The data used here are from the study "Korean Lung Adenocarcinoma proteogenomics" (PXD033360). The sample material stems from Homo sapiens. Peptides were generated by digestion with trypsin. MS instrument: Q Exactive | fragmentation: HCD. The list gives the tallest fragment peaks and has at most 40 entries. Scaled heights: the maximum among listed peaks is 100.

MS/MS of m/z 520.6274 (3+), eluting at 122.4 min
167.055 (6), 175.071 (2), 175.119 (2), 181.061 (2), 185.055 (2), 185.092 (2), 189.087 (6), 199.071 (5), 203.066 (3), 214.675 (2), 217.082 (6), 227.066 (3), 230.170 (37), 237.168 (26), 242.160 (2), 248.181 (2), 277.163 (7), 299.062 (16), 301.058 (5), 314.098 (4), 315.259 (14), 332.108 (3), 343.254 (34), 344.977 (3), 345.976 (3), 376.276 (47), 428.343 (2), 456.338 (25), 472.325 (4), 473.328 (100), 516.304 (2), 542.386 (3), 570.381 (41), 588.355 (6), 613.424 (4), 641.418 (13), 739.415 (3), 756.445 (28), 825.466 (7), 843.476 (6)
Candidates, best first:
  [TMT6plex]-IINADSEDPK[TMT6plex]	very high, 99%
Modified residues: a TMT 6/10/11-plex tag on the N-terminus and a TMT 6/10/11-plex tag on K10
Chemical formula: C62[13C]8H116N14[15N]2O23
Calculated mass: 1558.8608 Da
Precursor error: -0.3 ppm
Protein match: 26S proteasome regulatory subunit 7 (PSMC2, P35998)
Position in protein: 101-110
Species: Homo sapiens
Order taken from the database: none
Identified fragments: 175.071 internal-DS-CO; 185.055 internal-DS-H2O; 189.087 internal-SE-CO; 199.071 internal-SE-H2O; 203.066 internal-DS; 217.082 internal-SE; 230.170 whole tag; 237.168 y(2)++; 314.098 internal-DSE-H2O; 315.259 a(1); 332.108 internal-DSE; 343.254 b(1); 376.276 y(1); 428.343 a(2); 456.338 b(2); 473.328 y(2); 542.386 a(3); 570.381 b(3); 588.355 y(3); 613.424 a(4); 641.418 b(4); 739.415 b(5)-NH3; 756.445 b(5); 825.466 b(6)-H2O; 843.476 b(6)